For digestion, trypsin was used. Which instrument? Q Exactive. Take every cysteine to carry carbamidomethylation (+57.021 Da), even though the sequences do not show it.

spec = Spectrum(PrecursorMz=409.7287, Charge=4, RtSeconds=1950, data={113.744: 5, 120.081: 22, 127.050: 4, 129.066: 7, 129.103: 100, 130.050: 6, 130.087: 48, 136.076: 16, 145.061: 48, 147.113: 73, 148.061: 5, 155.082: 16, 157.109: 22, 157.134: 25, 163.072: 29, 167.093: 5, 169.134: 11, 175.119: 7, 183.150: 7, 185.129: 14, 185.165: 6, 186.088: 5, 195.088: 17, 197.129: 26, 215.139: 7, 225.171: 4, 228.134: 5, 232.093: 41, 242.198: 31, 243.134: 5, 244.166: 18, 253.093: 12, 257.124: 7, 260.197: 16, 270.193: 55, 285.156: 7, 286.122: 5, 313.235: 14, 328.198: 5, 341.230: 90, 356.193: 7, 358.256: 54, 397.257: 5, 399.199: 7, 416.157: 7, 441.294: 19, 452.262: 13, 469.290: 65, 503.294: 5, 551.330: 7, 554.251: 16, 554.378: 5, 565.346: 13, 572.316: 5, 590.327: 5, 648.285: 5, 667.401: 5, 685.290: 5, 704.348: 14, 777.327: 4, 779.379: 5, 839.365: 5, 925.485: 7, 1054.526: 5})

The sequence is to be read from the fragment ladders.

Precursor m/z 409.7287 at 4+ works out to 1634.886 Da neutral mass.

Here is the y series, read from the C-terminus and starting from water plus a proton (19.018):
y1 147.113: +128.095 = K
y2 260.197: +113.084 = L/I
y3 397.257: +137.060 = H
y5 667.401: +270.144 = possibly N + R
y7 925.485: +258.084 = a mass that would fit E + E
y8 1054.526: +129.041 = E
What remains between the final y ion and the whole peptide (MH+)? 581.37 = an unresolved gap

For the b series, read from the N-terminus and start from a proton (1.007):
b2 270.193: +269.186 = possibly L/I + R
b3 341.230: +71.037 = A
b4 469.290: +128.060 = Q

Across the two ladders, b 469.290 to the complement of y 1054.526: 113.08 = L/I

Sequence with mass gaps: <269.186>AQLE<258.084><270.144>HLK. Any L could be I.

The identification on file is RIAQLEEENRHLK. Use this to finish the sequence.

269.186: RI, 269.185 by calculation
258.084: EE, 258.085 by calculation
270.144: NR, 270.144 by calculation
Calculated mass 1634.885 Da; observed 1634.886 Da.

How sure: 0.99
Identified fragments:
y(1)-H2O+: 129.103
y(1)-NH3+: 130.087
y(1)+: 147.113
a(2)+: 242.198
y(2)+: 260.197
b(2)+: 270.193
a(3)+: 313.235
b(3)+: 341.230
y(3)+: 397.257
a(4)+: 441.294
b(4)-NH3+: 452.262
b(4)+: 469.290
b(5)-NH3+: 565.346
y(5)+: 667.401
y(7)+: 925.485
y(8)+: 1054.526